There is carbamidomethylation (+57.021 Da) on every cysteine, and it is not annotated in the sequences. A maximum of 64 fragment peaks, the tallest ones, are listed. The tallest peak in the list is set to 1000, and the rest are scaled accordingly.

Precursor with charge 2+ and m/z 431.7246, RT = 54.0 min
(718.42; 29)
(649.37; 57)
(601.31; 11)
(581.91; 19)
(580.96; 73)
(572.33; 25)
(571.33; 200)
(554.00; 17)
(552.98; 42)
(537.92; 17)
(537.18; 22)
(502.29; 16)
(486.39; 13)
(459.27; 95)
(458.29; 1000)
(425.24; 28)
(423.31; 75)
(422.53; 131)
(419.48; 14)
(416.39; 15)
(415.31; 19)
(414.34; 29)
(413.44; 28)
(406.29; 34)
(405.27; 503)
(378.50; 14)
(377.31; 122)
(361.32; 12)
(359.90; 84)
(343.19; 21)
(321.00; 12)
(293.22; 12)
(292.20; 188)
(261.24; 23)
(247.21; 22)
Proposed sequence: SGFIPGER (prob. 99%)
Modifications: none
Chemical formula: C38H59N11O12
Theoretical neutral mass: 861.4345 Da
Precursor error: +0.2 ppm
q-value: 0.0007
Precursor neutral mass: 861.435 Da
Order not fixed by the main ion series: S1-G2, G6-R8
Interpreted peaks: y4 (458.29); b4 (405.27); y5 (571.33); b3 (292.20); precursor-H2O^2 (422.53); a4 (377.31); y4 isotope (459.27); y6^2 (359.90); b4 isotope (406.29); y6 (718.42); y5 isotope (572.33); y3-H2O (343.19); b5 (502.29)

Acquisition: The sample is from Magallana gigas. Experimental condition: material: gill mitochondria; extract: phosphoprotein-enriched mitochondrial proteins. Proteolysis: trypsin. Method used for fragmentation: CID. Expect fragment mass errors of up to 0.5 m/z.